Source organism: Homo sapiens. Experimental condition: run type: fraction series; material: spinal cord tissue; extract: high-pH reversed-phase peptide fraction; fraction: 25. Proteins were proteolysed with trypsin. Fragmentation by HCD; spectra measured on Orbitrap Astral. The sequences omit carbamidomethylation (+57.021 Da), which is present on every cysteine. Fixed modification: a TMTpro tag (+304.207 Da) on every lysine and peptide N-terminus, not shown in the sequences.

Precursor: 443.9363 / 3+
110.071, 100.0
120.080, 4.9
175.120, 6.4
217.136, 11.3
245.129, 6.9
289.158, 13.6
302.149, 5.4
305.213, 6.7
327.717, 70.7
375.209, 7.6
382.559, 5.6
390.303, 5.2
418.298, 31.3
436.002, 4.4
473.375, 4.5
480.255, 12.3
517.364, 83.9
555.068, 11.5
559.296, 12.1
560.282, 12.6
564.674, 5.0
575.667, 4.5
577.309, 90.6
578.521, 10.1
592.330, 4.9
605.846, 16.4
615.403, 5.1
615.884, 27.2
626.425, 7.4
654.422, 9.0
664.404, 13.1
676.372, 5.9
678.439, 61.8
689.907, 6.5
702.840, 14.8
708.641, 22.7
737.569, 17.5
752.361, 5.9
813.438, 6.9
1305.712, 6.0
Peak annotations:
- 175.12: y1 +R
- 480.26: y4 +FGT
- 577.31: y5 +P
- 289.16: y5++
- 676.37: y6 +V
- 813.44: y7 +H
- 418.30: b1 +I
- 517.36: b2 +V
- 654.42: b3 +H
- 327.72: b3++
- 559.30: y5-H2O
- 560.28: y5-NH3
- 390.30: a1
- 626.43: a3
- 245.13: internal PF
- 302.15: internal PFG
- 110.07: imm(H)
- 120.08: imm(F)
- 305.21: tag ion
Matches:
1. IVHVPFGTR, probability 99%
Modifications: only the fixed ones
Molecular formula: C56[13C]7H101N15[15N]2O14
Monoisotopic mass: 1328.7889 Da
Precursor mass error: -1.4 ppm
Matched intensity: 65%
Bond coverage: 6 of 8
Protein match: Biotin--protein ligase (HLCS, P50747)
Location: 316-324
Neutral mass: 1328.787 Da
Residues the ladder does not order: F6-T8